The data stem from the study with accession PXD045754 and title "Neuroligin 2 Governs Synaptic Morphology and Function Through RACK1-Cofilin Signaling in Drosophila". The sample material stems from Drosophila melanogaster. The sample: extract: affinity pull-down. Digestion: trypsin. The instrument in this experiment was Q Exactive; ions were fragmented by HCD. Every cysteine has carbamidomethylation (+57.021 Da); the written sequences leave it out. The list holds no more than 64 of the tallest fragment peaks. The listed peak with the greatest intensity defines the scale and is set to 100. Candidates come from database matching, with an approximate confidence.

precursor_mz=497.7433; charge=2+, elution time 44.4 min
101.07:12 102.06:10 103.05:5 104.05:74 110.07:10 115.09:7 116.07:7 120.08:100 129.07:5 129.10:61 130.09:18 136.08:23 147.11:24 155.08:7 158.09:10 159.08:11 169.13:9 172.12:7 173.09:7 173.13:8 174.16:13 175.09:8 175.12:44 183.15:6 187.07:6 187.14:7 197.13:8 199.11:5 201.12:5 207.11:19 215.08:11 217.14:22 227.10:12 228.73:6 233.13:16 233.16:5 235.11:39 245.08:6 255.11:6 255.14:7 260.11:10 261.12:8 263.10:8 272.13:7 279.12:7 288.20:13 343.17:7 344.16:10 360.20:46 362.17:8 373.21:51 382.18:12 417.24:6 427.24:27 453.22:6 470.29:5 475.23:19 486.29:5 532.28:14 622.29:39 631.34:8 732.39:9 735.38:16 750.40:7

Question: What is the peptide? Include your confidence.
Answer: GAMLFDANR
ID confidence: almost certain, 99%

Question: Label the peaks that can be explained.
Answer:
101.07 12 a2
102.06 10 none
103.05 5 none
104.05 74 imm. M
110.07 10 none
115.09 7 none
116.07 7 none
120.08 100 imm. F
129.07 5 b2
129.10 61 none
130.09 18 none
136.08 23 none
147.11 24 none
155.08 7 none
158.09 10 y1-NH3
159.08 11 none
169.13 9 none
172.12 7 none
173.09 7 none
173.13 8 none
174.16 13 none
175.09 8 none
175.12 44 y1
183.15 6 none
187.07 6 none
187.14 7 none
197.13 8 none
199.11 5 none
201.12 5 none
207.11 19 none
215.08 11 none
217.14 22 none
227.10 12 none
228.73 6 none
233.13 16 none
233.16 5 none
235.11 39 none
245.08 6 none
255.11 6 none
255.14 7 none
260.11 10 b3
261.12 8 none
263.10 8 none
272.13 7 y2-NH3
279.12 7 none
288.20 13 none
343.17 7 y3-NH3
344.16 10 none
360.20 46 y3
362.17 8 none
373.21 51 none
382.18 12 none
417.24 6 none
427.24 27 none
453.22 6 none
470.29 5 none
475.23 19 y4
486.29 5 none
532.28 14 none
622.29 39 y5
631.34 8 none
732.39 9 none
735.38 16 y6
750.40 7 none